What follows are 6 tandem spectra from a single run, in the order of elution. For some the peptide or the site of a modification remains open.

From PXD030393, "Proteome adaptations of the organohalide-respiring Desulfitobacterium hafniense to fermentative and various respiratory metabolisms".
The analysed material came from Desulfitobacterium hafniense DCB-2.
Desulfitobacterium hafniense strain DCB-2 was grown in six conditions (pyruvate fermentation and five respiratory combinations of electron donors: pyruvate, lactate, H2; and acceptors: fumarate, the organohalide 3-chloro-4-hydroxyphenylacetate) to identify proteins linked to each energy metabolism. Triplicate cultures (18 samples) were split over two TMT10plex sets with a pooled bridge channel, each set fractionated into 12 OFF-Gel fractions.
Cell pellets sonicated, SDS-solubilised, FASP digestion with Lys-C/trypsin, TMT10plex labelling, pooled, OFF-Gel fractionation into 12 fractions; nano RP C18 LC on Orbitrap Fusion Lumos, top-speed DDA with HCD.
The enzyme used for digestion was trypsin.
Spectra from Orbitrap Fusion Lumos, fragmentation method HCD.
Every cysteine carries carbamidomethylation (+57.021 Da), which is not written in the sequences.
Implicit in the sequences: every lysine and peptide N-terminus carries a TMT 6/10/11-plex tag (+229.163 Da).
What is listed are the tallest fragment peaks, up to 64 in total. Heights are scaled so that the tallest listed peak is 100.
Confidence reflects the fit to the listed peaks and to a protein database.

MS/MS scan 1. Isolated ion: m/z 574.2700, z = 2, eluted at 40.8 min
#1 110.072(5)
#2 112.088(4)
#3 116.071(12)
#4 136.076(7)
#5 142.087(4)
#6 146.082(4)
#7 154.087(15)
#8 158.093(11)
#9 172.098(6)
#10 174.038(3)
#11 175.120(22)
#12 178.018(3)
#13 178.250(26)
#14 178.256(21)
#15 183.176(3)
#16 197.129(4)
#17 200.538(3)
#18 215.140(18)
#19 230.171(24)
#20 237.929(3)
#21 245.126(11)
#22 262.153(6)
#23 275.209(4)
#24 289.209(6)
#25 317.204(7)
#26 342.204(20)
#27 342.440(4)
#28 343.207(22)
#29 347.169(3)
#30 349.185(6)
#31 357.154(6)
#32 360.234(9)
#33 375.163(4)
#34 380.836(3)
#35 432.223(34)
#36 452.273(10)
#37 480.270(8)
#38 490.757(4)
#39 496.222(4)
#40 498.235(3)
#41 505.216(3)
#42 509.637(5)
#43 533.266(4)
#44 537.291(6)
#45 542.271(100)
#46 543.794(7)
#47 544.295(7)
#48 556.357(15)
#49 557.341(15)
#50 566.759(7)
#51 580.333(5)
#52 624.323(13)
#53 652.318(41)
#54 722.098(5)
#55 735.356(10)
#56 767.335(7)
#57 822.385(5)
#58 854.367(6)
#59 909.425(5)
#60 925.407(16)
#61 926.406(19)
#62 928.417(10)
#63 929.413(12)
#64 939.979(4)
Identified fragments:
175.120	y1 +R
262.153	y2 +S
349.185	y3 +S
496.222	y4 +M(ox)
317.204	b1 +S
480.270	b2 +Y
537.291	b3 +G
652.318	b4 +D
158.093	y1-NH3
245.126	y2-NH3
432.223	y4-CH4SO
767.335	y7-CH4SO
735.356	b5-CH4SO
822.385	b6-CH4SO
909.425	b7-CH4SO
289.209	a1
452.273	a2
624.323	a4
542.271	p-CH4SO^2+
112.088	immonium R-NH3
136.076	immonium Y
230.171	cleaved tag
Suggested sequence: SYGDM(ox)SSR (99%)
Mods: oxidation on M5
Elemental formula: C43[13C]4H75N12[15N]O18S
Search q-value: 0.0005
Protein match: Ferric uptake regulator, Fur family (Dhaf_4078, B8FT71)
Residues the ladder does not order: none

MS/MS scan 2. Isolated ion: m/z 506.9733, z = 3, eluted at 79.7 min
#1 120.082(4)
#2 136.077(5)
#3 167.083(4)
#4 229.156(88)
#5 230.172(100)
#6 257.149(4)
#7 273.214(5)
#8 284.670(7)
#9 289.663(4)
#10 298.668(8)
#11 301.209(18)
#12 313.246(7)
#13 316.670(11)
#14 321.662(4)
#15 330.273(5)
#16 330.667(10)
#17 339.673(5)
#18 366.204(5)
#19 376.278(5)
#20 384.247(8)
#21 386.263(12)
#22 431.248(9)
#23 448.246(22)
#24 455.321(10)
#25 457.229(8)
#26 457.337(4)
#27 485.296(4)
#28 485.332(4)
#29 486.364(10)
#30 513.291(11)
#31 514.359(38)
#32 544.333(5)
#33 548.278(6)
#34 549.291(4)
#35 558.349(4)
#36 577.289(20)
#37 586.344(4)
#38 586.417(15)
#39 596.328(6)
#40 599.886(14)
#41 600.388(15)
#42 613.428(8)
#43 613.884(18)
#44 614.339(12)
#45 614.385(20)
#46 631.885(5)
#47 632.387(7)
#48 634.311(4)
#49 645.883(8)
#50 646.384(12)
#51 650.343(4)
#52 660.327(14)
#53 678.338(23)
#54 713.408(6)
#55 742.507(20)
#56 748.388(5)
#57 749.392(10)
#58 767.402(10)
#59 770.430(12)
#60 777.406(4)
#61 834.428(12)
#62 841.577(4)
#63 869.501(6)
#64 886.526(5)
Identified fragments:
229.156	y2 +PL
586.417	y3 +K
742.507	y5 +GV
841.577	y6 +V
301.209	b1 +A
448.246	b2 +M(ox)
577.289	b3 +E
678.338	b4 +T
777.406	b5 +V
834.428	b6 +G
645.883	b8^2+ +VK
384.247	b2-CH4SO
513.291	b3-CH4SO
614.339	b4-CH4SO
660.327	b4-H2O
713.408	b5-CH4SO
770.430	b6-CH4SO
869.501	b7-CH4SO
273.214	a1
549.291	a3
650.343	a4
514.359	int GVK
613.428	int VGVK
230.172	cleaved tag
646.384	b8^2+ isotope
Suggested sequence: AM(ox)ETVGVKPL (99%)
Mods: oxidation on M2
Elemental formula: C62[13C]8H121N13[15N]2O19S
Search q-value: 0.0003
Protein match: Peptidase T (pepT, B8G1J0)
Residues the ladder does not order: P9-L10

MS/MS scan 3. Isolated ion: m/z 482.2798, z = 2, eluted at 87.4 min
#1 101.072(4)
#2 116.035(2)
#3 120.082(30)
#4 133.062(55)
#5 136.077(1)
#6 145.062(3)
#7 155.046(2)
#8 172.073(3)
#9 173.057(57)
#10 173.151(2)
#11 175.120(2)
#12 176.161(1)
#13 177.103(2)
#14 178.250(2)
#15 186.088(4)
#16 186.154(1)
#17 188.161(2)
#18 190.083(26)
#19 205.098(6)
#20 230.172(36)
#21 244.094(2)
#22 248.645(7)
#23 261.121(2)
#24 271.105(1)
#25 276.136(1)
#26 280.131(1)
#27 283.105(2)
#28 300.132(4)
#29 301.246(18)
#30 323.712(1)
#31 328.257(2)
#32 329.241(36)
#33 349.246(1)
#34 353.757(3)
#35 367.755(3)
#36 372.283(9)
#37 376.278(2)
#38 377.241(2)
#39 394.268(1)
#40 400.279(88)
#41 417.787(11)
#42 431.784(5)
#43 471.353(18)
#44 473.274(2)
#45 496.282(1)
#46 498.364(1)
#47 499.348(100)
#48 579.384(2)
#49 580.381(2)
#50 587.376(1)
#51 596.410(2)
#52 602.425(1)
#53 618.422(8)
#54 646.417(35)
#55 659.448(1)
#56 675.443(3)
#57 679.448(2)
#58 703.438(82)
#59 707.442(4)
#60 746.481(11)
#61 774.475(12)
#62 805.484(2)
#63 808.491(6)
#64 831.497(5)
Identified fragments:
133.062	y1 +N
190.083	y2 +G
261.121	y3 +A
329.241	b1 +V
400.279	b2 +A
499.348	b3 +V
646.417	b4 +F
703.438	b5 +G
774.475	b6 +A
831.497	b7 +G
116.035	y1-NH3
172.073	y2-H2O
173.057	y2-NH3
244.094	y3-NH3
300.132	y4-H2O
301.246	a1
372.283	a2
471.353	a3
618.422	a4
675.443	a5
746.481	a6
473.274	p-H2O^2+
177.103	int FG-CO
186.088	int GAG
205.098	int FG
276.136	int FGA
120.082	immonium F
230.172	cleaved tag
Suggested sequence: VAVFGAGN (99%)
Mods: only the fixed ones
Elemental formula: C41[13C]4H71N10[15N]O12
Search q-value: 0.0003
Protein match: Glutamate synthase (NADPH), homotetrameric (Dhaf_3501, B8FQ58)
Residues the ladder does not order: none

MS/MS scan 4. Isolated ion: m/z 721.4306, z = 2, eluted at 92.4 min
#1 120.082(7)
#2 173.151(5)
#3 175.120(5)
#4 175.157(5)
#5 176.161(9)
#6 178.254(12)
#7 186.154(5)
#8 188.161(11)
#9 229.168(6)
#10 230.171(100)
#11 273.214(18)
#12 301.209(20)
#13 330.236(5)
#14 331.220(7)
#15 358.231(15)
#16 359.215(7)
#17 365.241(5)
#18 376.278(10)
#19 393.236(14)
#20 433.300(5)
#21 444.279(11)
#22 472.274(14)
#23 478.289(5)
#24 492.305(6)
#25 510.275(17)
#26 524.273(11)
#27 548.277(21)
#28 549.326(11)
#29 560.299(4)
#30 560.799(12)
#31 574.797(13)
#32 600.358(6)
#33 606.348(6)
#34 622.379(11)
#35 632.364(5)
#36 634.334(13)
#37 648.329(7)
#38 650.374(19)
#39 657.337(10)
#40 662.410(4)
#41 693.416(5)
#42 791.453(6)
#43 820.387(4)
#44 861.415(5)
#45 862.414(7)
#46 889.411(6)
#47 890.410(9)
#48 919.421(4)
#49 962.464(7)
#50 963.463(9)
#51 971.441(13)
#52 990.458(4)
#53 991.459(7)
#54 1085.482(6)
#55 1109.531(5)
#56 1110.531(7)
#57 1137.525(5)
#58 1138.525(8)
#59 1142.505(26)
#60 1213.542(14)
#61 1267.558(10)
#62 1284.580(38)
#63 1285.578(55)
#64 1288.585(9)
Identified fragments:
376.278	y1 +K
433.300	y2 +G
358.231	b1 +Q
600.358	b3 +LQ(deam)
662.410	y4-NH3
330.236	a1
120.082	immonium F
230.171	cleaved tag
Suggested sequence: QLQ(deam)YFVGK (20%); else Q(deam)LQYFVGK (5%)
These differ only in where the modification sits.

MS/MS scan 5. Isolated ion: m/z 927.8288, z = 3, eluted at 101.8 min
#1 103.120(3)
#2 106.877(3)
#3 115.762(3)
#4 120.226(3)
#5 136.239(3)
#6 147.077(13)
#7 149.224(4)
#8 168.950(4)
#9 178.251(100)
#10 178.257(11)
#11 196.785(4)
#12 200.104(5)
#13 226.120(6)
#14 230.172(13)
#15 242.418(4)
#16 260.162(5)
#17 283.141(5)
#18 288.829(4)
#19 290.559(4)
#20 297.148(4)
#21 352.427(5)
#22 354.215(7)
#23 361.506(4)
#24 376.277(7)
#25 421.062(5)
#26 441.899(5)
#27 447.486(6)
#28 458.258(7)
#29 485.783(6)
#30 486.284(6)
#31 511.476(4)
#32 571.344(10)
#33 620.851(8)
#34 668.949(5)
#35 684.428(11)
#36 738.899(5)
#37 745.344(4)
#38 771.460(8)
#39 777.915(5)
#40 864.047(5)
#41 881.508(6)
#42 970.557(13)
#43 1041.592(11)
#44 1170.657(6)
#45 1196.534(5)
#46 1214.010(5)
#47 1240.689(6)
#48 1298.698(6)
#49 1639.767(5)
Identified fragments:
147.077	y1 +Q
260.162	y2 +L
458.258	b2 +NN
571.344	b3 +I
684.428	b4 +L
771.460	b5 +S
970.557	b7 +QA
1041.592	b8 +A
1240.689	b10 +QA
881.508	b6-H2O
283.141	int PQG
230.172	cleaved tag
Suggested sequence: NNILSQAAQAM(ox)LAQANQQPQGVLQ (80%); else NNILSQAAQAMLAQANQQP(ox)QGVLQ (10%)
These differ only in where the modification sits.
Protein match: Flagellin (Dhaf_4189, B8FTV4)

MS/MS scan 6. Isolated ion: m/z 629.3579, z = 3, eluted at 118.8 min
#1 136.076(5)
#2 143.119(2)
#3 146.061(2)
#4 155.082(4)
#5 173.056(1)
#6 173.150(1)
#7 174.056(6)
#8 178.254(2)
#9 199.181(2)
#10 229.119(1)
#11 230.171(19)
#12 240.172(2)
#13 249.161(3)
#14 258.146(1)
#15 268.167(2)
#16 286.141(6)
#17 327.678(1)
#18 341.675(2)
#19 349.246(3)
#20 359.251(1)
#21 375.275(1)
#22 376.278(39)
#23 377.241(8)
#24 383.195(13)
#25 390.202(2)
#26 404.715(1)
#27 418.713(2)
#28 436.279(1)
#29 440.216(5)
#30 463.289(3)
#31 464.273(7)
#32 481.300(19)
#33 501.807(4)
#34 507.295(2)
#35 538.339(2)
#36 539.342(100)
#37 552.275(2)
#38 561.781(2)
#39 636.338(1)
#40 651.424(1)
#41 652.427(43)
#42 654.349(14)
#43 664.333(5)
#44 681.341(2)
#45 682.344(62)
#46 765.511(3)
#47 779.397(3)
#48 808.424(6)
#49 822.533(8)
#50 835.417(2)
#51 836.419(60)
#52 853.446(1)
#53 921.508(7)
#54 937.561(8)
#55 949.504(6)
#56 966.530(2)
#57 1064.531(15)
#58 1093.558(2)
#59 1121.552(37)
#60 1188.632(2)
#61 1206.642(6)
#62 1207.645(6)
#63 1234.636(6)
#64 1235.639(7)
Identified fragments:
376.278	y1 +K
539.342	y2 +Y
652.427	y3 +I
765.511	y4 +L
822.533	y5 +G
937.561	y6 +D
377.241	b1 +F
464.273	b2 +S
682.344	b3 +W(diox)
779.397	b4 +P
836.419	b5 +G
949.504	b6 +L
1064.531	b7 +D
1121.552	b8 +G
1234.636	b9 +L
359.251	y1-NH3
664.333	b3-H2O
349.246	a1
436.279	a2
654.349	a3
808.424	a5
921.508	a6
1093.558	a8
1206.642	a9
155.082	int PG
173.056	int DG
229.119	int LD
268.167	int PGL
286.141	int GLD
383.195	int PGLD
440.216	int PGLDG
136.076	immonium Y
230.171	cleaved tag
1207.645	a9 isotope
1235.639	b9 isotope
Suggested sequence: FSW(diox)PGLDGLIYK (90%)
Mods: dioxidation on W3
Elemental formula: C85[13C]8H138N16[15N]2O23
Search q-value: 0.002
Protein match: L-lactate permease (Dhaf_3406, B8FPJ2)
Residues the ladder does not order: none